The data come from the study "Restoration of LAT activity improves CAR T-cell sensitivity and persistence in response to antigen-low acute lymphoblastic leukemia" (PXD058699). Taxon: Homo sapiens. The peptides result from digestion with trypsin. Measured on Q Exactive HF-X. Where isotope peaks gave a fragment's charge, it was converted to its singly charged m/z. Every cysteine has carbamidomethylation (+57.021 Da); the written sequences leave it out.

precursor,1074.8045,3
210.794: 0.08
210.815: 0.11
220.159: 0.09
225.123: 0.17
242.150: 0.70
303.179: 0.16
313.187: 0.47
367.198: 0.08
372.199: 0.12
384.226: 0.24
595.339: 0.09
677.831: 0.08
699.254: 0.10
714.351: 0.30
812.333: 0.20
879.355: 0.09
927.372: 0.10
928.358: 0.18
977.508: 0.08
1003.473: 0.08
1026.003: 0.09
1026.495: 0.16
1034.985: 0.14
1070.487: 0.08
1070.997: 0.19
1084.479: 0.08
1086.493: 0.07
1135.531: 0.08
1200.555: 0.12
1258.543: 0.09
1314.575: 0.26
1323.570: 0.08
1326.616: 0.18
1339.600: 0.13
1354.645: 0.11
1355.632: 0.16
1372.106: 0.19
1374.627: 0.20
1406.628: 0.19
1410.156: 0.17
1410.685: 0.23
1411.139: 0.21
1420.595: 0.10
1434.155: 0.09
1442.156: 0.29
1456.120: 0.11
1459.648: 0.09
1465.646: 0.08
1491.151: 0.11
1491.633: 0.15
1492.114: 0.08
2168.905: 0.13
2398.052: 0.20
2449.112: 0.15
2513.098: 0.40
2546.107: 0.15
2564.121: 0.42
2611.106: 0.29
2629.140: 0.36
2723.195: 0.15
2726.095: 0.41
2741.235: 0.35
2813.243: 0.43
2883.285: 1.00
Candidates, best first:
1) LQAALDDEEAGGRPAM(+15.99)EPGNGSLDLGGDS(+79.97)AGR (prob. 99%)
Formula: C126H205N40O55PS; Monoisotopic mass: 3221.3932 Da; Matched intensity: 61%; Cleavages seen: 10 of 31; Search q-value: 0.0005; Protein match: Heterogeneous nuclear ribonucleoprotein U (HNRNPU, Q00839); Taxon: Homo sapiens; Precursor neutral mass: 3221.392 Da
Assigned peaks:
210.794: 0.08 <unknown>
210.815: 0.11 <unknown>
220.159: 0.09 <unknown>
225.123: 0.17 <b2-NH3>
242.150: 0.70 <b2>
303.179: 0.16 <y3>
313.187: 0.47 <b3>
367.198: 0.08 <b4-NH3>
372.199: 0.12 <y4-H3PO4>
384.226: 0.24 <b4>
595.339: 0.09 <unknown>
677.831: 0.08 <y15-H3PO4 2+>
699.254: 0.10 <y7>
714.351: 0.30 <y8-H3PO4>
812.333: 0.20 <y8>
879.355: 0.09 <unknown>
927.372: 0.10 <y9>
928.358: 0.18 <unknown>
977.508: 0.08 <unknown>
1003.473: 0.08 <unknown>
1026.003: 0.09 <unknown>
1026.495: 0.16 <unknown>
1034.985: 0.14 <y22-H3PO4 2+>
1070.487: 0.08 <y23-H3PO4 2+>
1070.997: 0.19 <y23-H3PO4 2+ 13C>
1084.479: 0.08 <unknown>
1086.493: 0.07 <unknown>
1135.531: 0.08 <unknown>
1200.555: 0.12 <y13-H3PO4>
1258.543: 0.09 <unknown>
1314.575: 0.26 <y27-H3PO4 2+>
1323.570: 0.08 <unknown>
1326.616: 0.18 <b13>
1339.600: 0.13 <unknown>
1354.645: 0.11 <y15-H3PO4>
1355.632: 0.16 <unknown>
1372.106: 0.19 <unknown>
1374.627: 0.20 <unknown>
1406.628: 0.19 <b14-NH3>
1410.156: 0.17 <unknown>
1410.685: 0.23 <unknown>
1411.139: 0.21 <unknown>
1420.595: 0.10 <unknown>
1434.155: 0.09 <unknown>
1442.156: 0.29 <y30-H3PO4 2+>
1456.120: 0.11 <unknown>
1459.648: 0.09 <unknown>
1465.646: 0.08 <unknown>
1491.151: 0.11 <y30 2+>
1491.633: 0.15 <unknown>
1492.114: 0.08 <unknown>
2168.905: 0.13 <unknown>
2398.052: 0.20 <y25-H3PO4>
2449.112: 0.15 <unknown>
2513.098: 0.40 <y26-H3PO4>
2546.107: 0.15 <unknown>
2564.121: 0.42 <b26-NH3>
2611.106: 0.29 <y26>
2629.140: 0.36 <unknown>
2723.195: 0.15 <unknown>
2726.095: 0.41 <y27>
2741.235: 0.35 <y28-H3PO4>
2813.243: 0.43 <unknown>
2883.285: 1.00 <y30-H3PO4>